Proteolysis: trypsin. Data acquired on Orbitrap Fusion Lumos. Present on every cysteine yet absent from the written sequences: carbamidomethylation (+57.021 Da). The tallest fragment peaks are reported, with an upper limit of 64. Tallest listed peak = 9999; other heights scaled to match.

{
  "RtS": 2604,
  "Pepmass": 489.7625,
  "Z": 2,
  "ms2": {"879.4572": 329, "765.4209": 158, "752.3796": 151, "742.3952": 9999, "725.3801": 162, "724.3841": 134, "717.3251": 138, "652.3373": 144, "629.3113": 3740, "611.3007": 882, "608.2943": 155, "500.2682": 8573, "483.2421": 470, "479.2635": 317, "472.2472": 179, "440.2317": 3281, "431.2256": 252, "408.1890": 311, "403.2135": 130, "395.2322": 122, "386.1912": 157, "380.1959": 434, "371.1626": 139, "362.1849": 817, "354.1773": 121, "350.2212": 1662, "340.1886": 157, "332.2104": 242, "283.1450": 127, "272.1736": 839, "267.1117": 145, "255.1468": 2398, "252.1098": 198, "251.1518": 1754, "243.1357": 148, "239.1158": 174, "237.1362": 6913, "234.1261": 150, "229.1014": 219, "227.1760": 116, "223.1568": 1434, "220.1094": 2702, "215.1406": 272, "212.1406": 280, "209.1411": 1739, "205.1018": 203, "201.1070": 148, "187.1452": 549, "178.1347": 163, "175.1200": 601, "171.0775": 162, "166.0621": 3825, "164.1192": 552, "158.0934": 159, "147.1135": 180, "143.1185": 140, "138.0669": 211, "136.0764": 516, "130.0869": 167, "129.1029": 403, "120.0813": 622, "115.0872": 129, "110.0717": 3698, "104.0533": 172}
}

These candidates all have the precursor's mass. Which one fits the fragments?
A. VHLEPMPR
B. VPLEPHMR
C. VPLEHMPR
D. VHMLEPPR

Candidate A. Matching the b and y ions to the spectrum gives 11 for A, 3 for B, 6 for C and 7 for D.

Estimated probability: 99%
Fragment ions: y(1) +R (175.1200), y(2) +P (272.1736), y(3) +M (403.2135), y(4) +P (500.2682), y(5) +E (629.3113), y(6) +L (742.3952), y(7) +H (879.4572), y(7) 2+ (440.2317), b(2) +VH (237.1362), b(3) +L (350.2212), b(4) +E (479.2635), y(1)-NH3 (158.0934), y(2)-NH3 (255.1468), y(3)-NH3 (386.1912), y(4)-NH3 (483.2421), y(5)-H2O (611.3007), y(6)-H2O (724.3841), y(7)-H2O 2+ (431.2256), b(3)-H2O (332.2104), a(2) (209.1411), int PM-CO (201.1070), int LE-CO (215.1406), int HL-CO (223.1568), int PM (229.1014), int LE (243.1357), int HL (251.1518), int LEP (340.1886), int HLE-H2O (362.1849), int HLE (380.1959), imm(M) (104.0533), imm(H) (110.0717)